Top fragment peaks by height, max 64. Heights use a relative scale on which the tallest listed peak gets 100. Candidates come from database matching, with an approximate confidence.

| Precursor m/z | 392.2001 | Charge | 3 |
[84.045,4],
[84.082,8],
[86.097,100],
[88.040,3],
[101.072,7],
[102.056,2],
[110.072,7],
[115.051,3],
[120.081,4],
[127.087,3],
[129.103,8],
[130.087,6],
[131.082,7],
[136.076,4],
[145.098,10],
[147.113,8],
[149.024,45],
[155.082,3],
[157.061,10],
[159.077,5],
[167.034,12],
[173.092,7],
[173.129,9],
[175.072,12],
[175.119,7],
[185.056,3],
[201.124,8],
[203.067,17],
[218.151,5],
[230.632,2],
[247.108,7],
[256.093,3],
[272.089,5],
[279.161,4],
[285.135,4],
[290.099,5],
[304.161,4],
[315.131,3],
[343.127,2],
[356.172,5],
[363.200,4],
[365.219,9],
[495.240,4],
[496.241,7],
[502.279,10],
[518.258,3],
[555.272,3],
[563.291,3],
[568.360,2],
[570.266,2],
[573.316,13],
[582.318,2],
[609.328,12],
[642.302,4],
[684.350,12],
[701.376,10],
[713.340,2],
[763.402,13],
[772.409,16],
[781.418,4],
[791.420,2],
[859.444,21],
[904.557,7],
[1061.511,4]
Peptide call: ISDSAQAHFAK (0.99)
Modified residues: none | Monoisotopic mass: 1173.5778 Da | Explained intensity: 62% | Bond coverage: 10 of 10 | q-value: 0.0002 | Protein: Fe/S biogenesis protein NfuA (nfuA, A0AB37VNR7) | Precursor neutral mass: 1173.578 Da
What each peak is: imm. Q-NH3 = 84.045, imm. K-NH3 = 84.082, imm. L/I = 86.097, imm. D = 88.040, imm. Q = 101.072, imm. H = 110.072, imm. F = 120.081, y1-H2O = 129.103, y1-NH3 = 130.087, internal-SA-CO = 131.082, y1 = 147.113, internal-SA = 159.077, a2 = 173.129, internal-SD-CO = 175.072, internal-SD-H2O = 185.056, b2 = 201.124, internal-SD = 203.067, y2 = 218.151, internal-SDS-H2O = 272.089, internal-HF = 285.135, internal-SDS = 290.099, internal-AHF = 356.172, y3 = 365.219, y4 = 502.279, y5 = 573.316, y6-NH3 = 684.350, y6 = 701.376, y7 = 772.409, y8 = 859.444, y10 = 1061.511

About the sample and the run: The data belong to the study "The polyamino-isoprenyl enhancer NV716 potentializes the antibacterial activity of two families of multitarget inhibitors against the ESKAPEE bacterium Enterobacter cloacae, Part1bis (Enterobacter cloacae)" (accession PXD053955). Sampled organism(s): Enterobacter cloacae. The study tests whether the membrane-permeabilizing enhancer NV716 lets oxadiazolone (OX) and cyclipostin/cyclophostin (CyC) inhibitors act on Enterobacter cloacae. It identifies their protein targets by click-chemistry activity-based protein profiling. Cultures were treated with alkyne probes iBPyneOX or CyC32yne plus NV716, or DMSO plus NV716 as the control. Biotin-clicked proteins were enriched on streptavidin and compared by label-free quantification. The sample: strain: ATCC 23355; material: cell lysate; extract: streptavidin enrichment of click-labelled proteins. Protease: trypsin. Instrument | Q Exactive Plus. Where isotope peaks gave a fragment's charge, it was converted to its singly charged m/z.